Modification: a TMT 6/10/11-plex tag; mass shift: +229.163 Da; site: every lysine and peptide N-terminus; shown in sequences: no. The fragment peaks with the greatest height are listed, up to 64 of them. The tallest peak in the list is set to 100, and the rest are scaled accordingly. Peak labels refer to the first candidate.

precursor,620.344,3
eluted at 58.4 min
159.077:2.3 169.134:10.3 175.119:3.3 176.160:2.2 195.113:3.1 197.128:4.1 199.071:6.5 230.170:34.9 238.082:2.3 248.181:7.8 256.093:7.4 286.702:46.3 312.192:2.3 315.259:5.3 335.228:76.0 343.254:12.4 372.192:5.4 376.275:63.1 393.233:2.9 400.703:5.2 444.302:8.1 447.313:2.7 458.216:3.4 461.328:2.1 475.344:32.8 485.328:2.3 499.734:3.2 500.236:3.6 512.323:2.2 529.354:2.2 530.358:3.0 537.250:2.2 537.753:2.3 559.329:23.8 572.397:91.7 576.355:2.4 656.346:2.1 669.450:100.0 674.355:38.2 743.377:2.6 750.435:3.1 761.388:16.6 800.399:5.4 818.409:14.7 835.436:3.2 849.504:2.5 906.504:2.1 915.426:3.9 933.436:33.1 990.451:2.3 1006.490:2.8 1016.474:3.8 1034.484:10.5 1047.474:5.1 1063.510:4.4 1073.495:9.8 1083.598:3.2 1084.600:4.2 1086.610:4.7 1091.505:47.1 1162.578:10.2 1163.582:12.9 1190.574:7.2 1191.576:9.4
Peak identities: 159.077: internal TG, 169.134: internal VP-CO, 195.113: internal PP, 197.128: internal VP, 230.170: cleaved tag, 286.702: y(3)++, 315.259: a(1), 335.228: y(4)++, 343.254: b(1), 376.275: y(1), 444.302: b(2), 475.344: y(2), 559.329: b(3), 572.397: y(3), 656.346: b(4)-H2O, 669.450: y(4), 674.355: b(4), 743.377: b(5)-H2O, 761.388: b(5), 800.399: b(6)-H2O, 818.409: b(6), 915.426: b(7)-H2O, 933.436: b(7), 1006.490: a(8), 1016.474: b(8)-H2O, 1034.484: b(8), 1063.510: a(9), 1073.495: b(9)-H2O, 1091.505: b(9), 1162.578: a(10), 1163.582: a(10) M+1, 1190.574: b(10), 1191.576: b(10) M+1
Possible identities:
  LTDDSGDTGVPPVK | secure
Modifications: only the fixed ones
Elemental formula: C75[13C]8H137N17[15N]2O28
Theoretical neutral mass: 1858.0090 Da
Matched intensity: 87%
Bonds covered: 13 of 13
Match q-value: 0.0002
Species: Drosophila melanogaster
Precursor neutral mass: 1858.010 Da

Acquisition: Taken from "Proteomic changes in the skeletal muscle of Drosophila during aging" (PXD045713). The sample was prepared from Drosophila melanogaster. Digestion was done with trypsin. Mass spectrometer Orbitrap Fusion, fragmentation HCD.